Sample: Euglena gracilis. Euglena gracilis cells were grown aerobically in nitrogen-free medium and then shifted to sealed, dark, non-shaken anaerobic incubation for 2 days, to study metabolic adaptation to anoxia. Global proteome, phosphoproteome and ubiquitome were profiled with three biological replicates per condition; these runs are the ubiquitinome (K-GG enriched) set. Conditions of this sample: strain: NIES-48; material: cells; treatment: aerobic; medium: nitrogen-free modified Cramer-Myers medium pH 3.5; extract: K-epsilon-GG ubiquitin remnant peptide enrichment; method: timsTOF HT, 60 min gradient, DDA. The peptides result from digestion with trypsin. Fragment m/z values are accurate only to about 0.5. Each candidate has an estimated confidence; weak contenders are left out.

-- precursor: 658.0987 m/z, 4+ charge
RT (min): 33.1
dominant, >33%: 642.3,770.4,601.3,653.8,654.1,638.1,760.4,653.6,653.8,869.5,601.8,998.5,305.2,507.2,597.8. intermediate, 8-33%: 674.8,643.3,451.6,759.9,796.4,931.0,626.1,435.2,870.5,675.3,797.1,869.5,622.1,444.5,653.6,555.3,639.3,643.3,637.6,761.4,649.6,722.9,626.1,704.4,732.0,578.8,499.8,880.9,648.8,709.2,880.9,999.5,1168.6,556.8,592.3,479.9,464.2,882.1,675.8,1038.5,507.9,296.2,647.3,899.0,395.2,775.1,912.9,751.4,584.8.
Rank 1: EIKNGRLAM(ox)TAM(ox)LGLEVQSHITGK
ID confidence: 50%
Lower-ranked matches: EIKNGRLAM(ox)TAM(ox)LGLEVQSHLTGK, probability 50%
These differ only by I and L, which have the same mass.
Identified fragments for the first candidate:
305.2: y3
555.3: y5
642.3: y6
770.4: y7
869.5: y8
435.2: y8^2+
998.5: y9
499.8: y9^2+
1168.6: y11
584.8: y11^2+
601.3: b11^2+
674.8: b12^2+
760.4: b14^2+
507.2: b14^3+
880.9: b16^2+
931.0: b17^2+
1038.5: b19^2+
653.8: precursor-18^4+
643.3: y6 13C
999.5: y9 13C